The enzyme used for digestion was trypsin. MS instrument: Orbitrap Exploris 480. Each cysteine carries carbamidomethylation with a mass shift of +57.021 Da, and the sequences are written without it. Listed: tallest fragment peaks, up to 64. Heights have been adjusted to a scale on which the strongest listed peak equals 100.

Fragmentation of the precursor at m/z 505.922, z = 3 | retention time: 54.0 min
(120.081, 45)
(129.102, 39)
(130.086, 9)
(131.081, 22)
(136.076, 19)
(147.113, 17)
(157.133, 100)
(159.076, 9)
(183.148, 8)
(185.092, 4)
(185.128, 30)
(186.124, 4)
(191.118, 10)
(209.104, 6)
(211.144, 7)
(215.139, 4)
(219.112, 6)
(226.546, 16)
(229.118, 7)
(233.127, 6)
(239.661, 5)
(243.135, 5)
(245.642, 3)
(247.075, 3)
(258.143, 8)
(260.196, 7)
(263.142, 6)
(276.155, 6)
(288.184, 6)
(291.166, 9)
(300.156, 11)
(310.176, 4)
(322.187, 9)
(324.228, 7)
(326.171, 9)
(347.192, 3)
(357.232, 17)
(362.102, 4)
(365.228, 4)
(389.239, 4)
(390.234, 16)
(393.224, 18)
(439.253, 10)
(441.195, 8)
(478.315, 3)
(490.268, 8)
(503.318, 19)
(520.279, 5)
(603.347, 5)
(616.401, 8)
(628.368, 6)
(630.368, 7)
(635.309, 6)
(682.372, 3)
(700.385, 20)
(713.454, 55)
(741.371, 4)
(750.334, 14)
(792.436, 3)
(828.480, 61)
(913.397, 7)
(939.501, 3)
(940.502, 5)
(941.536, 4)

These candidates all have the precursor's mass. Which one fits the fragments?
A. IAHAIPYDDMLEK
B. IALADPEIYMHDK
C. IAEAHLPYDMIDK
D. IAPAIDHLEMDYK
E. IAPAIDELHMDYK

Which one? A, IAHAIPYDDMLEK. In terms of matched b and y ions, the counts are 10 for A, 2 for B, 2 for C, 3 for D and 3 for E.

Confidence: near certain, 98%
Peak assignments: y1-H2O at 129.10, y1-NH3 at 130.09, imm(Y) at 136.08, y1 at 147.11, a2 at 157.13, b2 at 185.13, y2-H2O at 258.14, y2 at 276.16, b3 at 322.19, internal DDM at 362.10, a4 at 365.23, y3 at 389.24, b4 at 393.22, y4 at 520.28, y5 at 635.31, y6 at 750.33, y7 at 913.40